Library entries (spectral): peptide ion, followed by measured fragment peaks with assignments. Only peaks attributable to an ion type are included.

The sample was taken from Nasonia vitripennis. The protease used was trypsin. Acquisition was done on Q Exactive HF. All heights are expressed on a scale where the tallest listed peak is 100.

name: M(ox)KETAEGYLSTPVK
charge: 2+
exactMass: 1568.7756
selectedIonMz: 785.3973
ms2:
  - [129.1020, 100, "y1-H2O"]
  - [130.0859, 23, "y1-NH3"]
  - [136.0754, 13, "Y immonium"]
  - [147.1125, 43, "y1"]
  - [212.1393, 22, "b2-CH4SO"]
  - [246.1812, 32, "y2"]
  - [276.1332, 23, "b2"]
  - [286.1382, 11, "internal STP"]
  - [343.2334, 38, "y3"]
  - [405.1780, 26, "b3"]
  - [531.3150, 7, "y5"]
  - [753.3948, 31, "precursor-CH4SO++"]
  - [776.3903, 14, "precursor-H2O++"]
  - [864.4844, 18, "y8"]
  - [993.5229, 21, "y9"]
  - [1064.5630, 25, "y10"]
  - [1165.6058, 38, "y11"]
  - [1276.6296, 5, "y12-H2O"]
  - [1294.6561, 38, "y12"]
  - [1423.6979, 5, "b13"]
Probability: 0.99

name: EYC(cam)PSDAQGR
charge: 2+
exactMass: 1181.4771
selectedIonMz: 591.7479
ms2:
  - [84.0453, 3, "E-H2O immonium"]
  - [133.0428, 69, "C(cam) immonium"]
  - [136.0753, 12, "Y immonium"]
  - [175.1193, 10, "y1"]
  - [232.1418, 10, "y2"]
  - [265.1174, 27, "a2"]
  - [275.1018, 12, "b2-H2O"]
  - [293.1148, 7, "b2"]
  - [300.1207, 2, "internal PSD"]
  - [365.6773, 19, "y7++"]
  - [431.2342, 16, "y4"]
  - [435.1331, 13, "b3-H2O"]
  - [436.6893, 9, "y8-H2O++"]
  - [445.6916, 15, "y8++"]
  - [453.1439, 4, "b3"]
  - [546.2676, 7, "y5"]
  - [633.2914, 15, "y6"]
  - [712.3365, 3, "y7-H2O"]
  - [713.3271, 4, "y7-NH3"]
  - [730.3477, 100, "y7"]
  - [890.3802, 18, "y8"]
Probability: 0.99

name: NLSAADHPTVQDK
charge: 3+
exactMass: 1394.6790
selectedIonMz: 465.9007
ms2:
  - [110.0714, 26, "H immonium"]
  - [129.1023, 87, "y1-H2O"]
  - [130.0864, 20, "y1-NH3"]
  - [147.1128, 36, "y1"]
  - [200.1391, 100, "a2"]
  - [211.1073, 8, "b2-NH3"]
  - [228.1337, 26, "b2"]
  - [262.1383, 11, "y2"]
  - [344.1872, 13, "y6++"]
  - [386.2024, 8, "b4"]
  - [412.7150, 9, "y7++"]
  - [505.7500, 17, "y9++"]
  - [541.2671, 16, "y10++"]
  - [584.7826, 49, "y11++"]
  - [687.3677, 56, "y6"]
Probability: 0.99

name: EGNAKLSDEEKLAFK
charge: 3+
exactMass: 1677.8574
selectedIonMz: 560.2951
ms2:
  - [120.0809, 21, "F immonium"]
  - [129.1022, 100, "y1-H2O"]
  - [130.0862, 29, "y1-NH3"]
  - [147.1126, 35, "y1"]
  - [169.0606, 9, "b2-H2O"]
  - [187.0723, 5, "b2"]
  - [200.1400, 5, "internal AK"]
  - [201.1231, 5, "internal LS"]
  - [283.1031, 22, "b3-H2O"]
  - [294.1805, 16, "y2"]
  - [301.1158, 6, "b3"]
  - [354.1339, 6, "b4-H2O"]
  - [359.2181, 7, "y6-H2O++"]
  - [365.2187, 13, "y3"]
  - [423.7378, 15, "y7-H2O++"]
  - [478.3024, 20, "y4"]
  - [482.2398, 5, "b5-H2O"]
  - [533.7720, 11, "y9++"]
  - [554.2879, 44, "precursor-H2O+++"]
  - [590.3143, 13, "y10++"]
  - [595.3218, 13, "b6-H2O"]
  - [606.3979, 10, "y5"]
  - [645.3614, 7, "y11-H2O++"]
  - [649.3268, 5, "b12-NH3++"]
  - [654.3657, 10, "y11++"]
  - [684.3391, 7, "b13-H2O++"]
  - [689.8806, 7, "y12++"]
  - [735.4471, 8, "y6"]
  - [775.4128, 8, "y14++"]
  - [797.3831, 13, "b8-H2O"]
  - [798.3708, 6, "b8-NH3"]
  - [815.3974, 6, "b8"]
  - [979.5124, 5, "y8"]
  - [1055.4723, 5, "b10-H2O"]
  - [1066.5350, 7, "y9"]
Probability: 0.99

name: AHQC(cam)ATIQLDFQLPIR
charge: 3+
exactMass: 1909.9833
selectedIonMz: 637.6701
ms2:
  - [175.1187, 34, "y1"]
  - [187.1440, 30, "internal TI-CO"]
  - [197.1279, 10, "internal TI-H2O"]
  - [209.1037, 13, "b2"]
  - [215.1383, 12, "internal TI"]
  - [242.1491, 20, "internal IQ"]
  - [276.1329, 10, "internal FQ"]
  - [326.1367, 15, "b6-H2O++"]
  - [335.1398, 12, "b6++"]
  - [337.1605, 14, "b3"]
  - [357.1762, 12, "internal QLD"]
  - [368.2283, 15, "y3-NH3"]
  - [382.6779, 15, "b7-H2O++"]
  - [385.2552, 66, "y3"]
  - [497.1912, 13, "b4"]
  - [498.3387, 46, "y4"]
  - [556.3127, 12, "y9-H2O++"]
  - [568.2291, 23, "b5"]
  - [626.3990, 40, "y5"]
  - [651.2649, 66, "b6-H2O"]
  - [669.2752, 65, "b6"]
  - [764.3499, 30, "b7-H2O"]
  - [773.4681, 70, "y6"]
  - [782.3600, 26, "b7"]
  - [888.4924, 100, "y7"]
  - [910.4145, 32, "b8"]
  - [1001.5773, 76, "y8"]
  - [1112.6151, 16, "y9-NH3"]
  - [1129.6300, 24, "y9"]
  - [1138.5264, 11, "b10"]
Probability: 0.99